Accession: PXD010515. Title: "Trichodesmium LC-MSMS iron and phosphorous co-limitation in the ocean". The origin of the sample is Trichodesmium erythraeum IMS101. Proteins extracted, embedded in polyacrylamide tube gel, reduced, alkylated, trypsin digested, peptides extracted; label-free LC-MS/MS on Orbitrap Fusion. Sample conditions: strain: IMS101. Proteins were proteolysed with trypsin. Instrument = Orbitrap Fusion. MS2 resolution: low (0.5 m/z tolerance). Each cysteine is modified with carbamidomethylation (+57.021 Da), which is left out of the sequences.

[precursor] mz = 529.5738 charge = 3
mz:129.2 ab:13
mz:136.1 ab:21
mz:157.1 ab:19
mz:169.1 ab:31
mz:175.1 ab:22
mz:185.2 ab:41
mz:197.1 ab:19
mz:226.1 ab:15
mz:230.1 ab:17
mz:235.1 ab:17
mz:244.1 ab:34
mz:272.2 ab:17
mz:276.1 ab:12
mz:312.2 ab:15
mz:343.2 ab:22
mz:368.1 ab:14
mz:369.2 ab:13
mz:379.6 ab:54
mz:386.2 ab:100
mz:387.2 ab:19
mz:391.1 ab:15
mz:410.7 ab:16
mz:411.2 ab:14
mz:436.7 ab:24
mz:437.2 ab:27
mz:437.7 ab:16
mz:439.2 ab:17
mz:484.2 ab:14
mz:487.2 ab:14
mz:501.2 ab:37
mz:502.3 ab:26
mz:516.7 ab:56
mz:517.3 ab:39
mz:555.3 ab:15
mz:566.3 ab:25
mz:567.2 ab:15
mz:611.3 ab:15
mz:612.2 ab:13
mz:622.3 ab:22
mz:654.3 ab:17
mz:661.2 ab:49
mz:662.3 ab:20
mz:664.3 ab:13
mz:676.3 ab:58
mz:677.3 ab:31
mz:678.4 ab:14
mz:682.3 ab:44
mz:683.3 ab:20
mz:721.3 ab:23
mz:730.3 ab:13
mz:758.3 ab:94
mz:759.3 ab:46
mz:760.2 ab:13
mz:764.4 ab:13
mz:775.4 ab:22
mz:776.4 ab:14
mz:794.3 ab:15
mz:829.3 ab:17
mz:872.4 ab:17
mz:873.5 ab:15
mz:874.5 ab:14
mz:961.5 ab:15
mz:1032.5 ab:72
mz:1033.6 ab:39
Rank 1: KDFGYAFPCDGPGR
P(correct): 99%
Alternative assignments: none
Formula: C71H99N19O21S
Calculated monoisotopic mass: 1585.6984 Da
Error: +0.8 ppm
Backbone bonds with an ion: 10 of 13
Protein match: Photosystem I P700 chlorophyll a apoprotein A2 (psaB, Q10VT8)
Location: 555-568
Protein's organism: Trichodesmium erythraeum
Neutral mass: 1585.700 Da
Order not fixed by the main ion series: G4-Y5, G11-G13
Fragment matches: 386.2 y4; 758.3 y7; 379.6 y7 2+; 661.2 y6; 759.3 y7 iso1; 682.3 b6; 501.2 y5; 244.1 b2; 175.1 y1; 136.1 immonium Y; 683.3 b6 iso1; 662.3 y6 iso1; 387.2 y4 iso1; 157.1 y1-H2O; 829.3 b7; 654.3 a6; 391.1 b3; 226.1 b2-H2O; 312.2 y3-NH3; 611.3 b5; 484.2 y5-NH3; 730.3 y13 2+; 664.3 b6-H2O